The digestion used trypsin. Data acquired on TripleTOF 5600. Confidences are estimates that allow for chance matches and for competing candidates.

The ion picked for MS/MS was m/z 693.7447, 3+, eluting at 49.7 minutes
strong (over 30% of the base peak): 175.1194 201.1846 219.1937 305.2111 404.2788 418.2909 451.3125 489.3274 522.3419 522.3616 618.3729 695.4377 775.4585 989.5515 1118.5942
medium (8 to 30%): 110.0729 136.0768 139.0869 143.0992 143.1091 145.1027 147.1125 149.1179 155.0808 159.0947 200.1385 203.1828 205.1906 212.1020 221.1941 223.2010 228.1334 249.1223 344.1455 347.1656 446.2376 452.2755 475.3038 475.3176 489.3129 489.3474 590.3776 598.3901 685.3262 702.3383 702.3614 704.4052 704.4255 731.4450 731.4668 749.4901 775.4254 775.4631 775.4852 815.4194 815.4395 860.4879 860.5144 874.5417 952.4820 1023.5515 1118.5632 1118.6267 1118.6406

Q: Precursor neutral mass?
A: 2078.212 Da, from (m/z − 1.00728) × 3.

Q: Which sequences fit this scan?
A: [iTRAQ8plex]-VATQAVEDVLNIAK[iTRAQ8plex], probability 99%

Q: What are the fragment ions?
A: 305.2111 whole tag; 344.1455 int. VED; 404.2788 b1; 451.3125 y1; 475.3176 b2; 522.3616 y2; 704.4255 b4; 749.4901 y4; 775.4631 b5; 874.5417 b6; 1118.5942 b8

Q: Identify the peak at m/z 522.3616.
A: For m/z 522.3616, the assignment is y2: the last 2 residues (AK), charge 1+.

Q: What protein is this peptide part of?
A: NAD kinase 2, mitochondrial (NADK2, A0ABI7YD83), residues 348 to 361.

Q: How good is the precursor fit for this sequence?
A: The computed m/z is 693.7472; the error is therefore -3.6 ppm.

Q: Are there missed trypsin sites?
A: Count: 0.